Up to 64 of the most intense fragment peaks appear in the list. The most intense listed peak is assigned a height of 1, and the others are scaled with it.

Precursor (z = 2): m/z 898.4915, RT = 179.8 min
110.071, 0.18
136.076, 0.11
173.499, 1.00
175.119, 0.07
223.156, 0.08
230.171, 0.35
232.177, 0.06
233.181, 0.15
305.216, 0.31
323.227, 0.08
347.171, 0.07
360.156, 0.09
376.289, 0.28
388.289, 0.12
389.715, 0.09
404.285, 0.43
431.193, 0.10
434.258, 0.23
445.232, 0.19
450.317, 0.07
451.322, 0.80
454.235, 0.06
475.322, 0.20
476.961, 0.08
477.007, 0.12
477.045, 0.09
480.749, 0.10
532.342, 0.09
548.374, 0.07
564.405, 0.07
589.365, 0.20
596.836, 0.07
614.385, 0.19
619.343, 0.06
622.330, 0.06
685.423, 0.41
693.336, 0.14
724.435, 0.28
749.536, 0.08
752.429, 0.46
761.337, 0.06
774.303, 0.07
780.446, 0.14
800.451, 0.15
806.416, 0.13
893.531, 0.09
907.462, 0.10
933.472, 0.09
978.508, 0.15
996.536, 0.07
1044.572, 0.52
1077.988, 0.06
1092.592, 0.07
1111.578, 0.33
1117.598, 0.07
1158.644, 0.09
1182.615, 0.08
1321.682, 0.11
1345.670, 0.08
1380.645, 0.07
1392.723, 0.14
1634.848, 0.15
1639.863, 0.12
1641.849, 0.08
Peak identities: 451.32 = y(1) +K[TMTpro], 614.39 = y(2) +Y, 685.42 = y(3) +A, 800.45 = y(4) +D, 1044.57 = y(6) +PF, 1321.68 = y(9) +GGY, 1392.72 = y(10) +A, 404.29 = b(1) +[TMTpro]-V, 475.32 = b(2) +A, 532.34 = b(3) +G, 589.37 = b(4) +G, 752.43 = b(5) +Y, 1111.58 = b(8) +PFD, 1182.62 = b(9) +A, 1345.67 = b(10) +Y, 376.29 = a(1), 724.44 = a(5), 360.16 = internal-PFD, 431.19 = internal-PFDA, 136.08 = Y immonium, 305.22 = whole tag
Potential peptides:
1. [TMTpro]-VAGGYPFDAYK[TMTpro] | strong
Mods: a TMTpro tag on the N-terminus and a TMTpro tag on K11; Elemental formula: C73[13C]14H128N14[15N]4O22; Intensity explained: 50%; Cleavages seen: 9 of 10; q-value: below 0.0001; Precursor neutral mass: 1794.968 Da; Stretches of unproven order: P6-F7

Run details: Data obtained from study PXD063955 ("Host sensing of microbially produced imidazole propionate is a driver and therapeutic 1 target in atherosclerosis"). Sample source (organism): Mus musculus. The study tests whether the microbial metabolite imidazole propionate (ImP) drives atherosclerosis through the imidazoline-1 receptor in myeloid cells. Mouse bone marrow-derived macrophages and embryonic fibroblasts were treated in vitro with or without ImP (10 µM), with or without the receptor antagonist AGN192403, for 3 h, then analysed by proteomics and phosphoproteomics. Digestion of the proteins employed trypsin. The spectra come from Orbitrap Fusion, and fragmentation was by HCD.